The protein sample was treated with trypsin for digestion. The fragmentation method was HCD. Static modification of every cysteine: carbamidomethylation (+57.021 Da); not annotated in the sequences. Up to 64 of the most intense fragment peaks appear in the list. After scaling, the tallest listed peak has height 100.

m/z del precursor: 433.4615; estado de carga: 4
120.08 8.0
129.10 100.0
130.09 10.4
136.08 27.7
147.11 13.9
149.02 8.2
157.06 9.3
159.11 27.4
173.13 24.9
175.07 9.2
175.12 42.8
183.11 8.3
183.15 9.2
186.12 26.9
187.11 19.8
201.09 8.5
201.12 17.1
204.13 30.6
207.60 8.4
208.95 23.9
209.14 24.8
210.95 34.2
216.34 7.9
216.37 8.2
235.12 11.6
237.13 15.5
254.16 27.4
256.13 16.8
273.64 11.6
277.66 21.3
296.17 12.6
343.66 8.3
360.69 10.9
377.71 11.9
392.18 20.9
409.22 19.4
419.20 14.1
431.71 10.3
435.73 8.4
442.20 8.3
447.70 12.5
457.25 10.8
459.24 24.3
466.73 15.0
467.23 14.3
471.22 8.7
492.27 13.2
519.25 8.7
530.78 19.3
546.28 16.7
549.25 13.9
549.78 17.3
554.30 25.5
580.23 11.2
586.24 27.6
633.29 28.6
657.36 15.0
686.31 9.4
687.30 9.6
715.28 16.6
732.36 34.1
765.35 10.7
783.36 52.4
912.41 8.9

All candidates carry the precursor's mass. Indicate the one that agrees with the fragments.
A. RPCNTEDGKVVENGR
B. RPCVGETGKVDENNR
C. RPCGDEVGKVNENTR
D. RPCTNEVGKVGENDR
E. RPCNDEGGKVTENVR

It's C: RPCGDEVGKVNENTR. b and y ions matched in the spectrum: 3 for A, 3 for B, 10 for C, 4 for D and 3 for E.

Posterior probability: 99%
Fragment matches: 175.12 is y1, 207.60 is b3(2+), 237.13 is b2-17, 254.16 is b2, 459.24 is y8(2+), 471.22 is b4, 519.25 is y4, 586.24 is b5, 633.29 is y5, 715.28 is b6, 732.36 is y6
Likely co-fragmented peptide: LSSVEPHTEDGK, charge 3, m/z 433.54; its peaks: 147.11 is y1, 201.12 is b2, 204.13 is y2, 549.25 is y5, 686.31 is y6, 783.36 is y7, 912.41 is y8